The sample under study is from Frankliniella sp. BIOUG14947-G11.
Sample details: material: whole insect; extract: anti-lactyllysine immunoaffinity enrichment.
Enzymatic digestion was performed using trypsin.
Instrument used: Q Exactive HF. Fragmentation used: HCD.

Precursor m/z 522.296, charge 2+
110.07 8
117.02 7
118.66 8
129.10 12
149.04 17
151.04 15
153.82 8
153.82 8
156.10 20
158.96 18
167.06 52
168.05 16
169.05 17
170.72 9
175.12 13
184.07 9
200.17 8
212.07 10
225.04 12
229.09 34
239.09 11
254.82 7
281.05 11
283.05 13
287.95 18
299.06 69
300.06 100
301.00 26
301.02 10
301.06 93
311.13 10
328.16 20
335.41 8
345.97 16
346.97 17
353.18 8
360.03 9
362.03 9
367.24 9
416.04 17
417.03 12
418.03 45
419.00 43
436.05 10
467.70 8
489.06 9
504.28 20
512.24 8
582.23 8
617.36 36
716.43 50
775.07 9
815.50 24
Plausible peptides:
#1 NNVVIK[+72.0211]ER	probable, 90%
Share of listed intensity explained: 20% | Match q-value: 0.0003 | Measured neutral mass: 1042.577 Da | Order not fixed by the main ion series: K6-E7
Marked peaks:
- 175.12: y1
- 212.07: b2-NH3
- 229.09: b2
- 311.13: b3-NH3
- 328.16: b3
- 504.28: y3
- 617.36: y4
- 716.43: y5
- 815.50: y6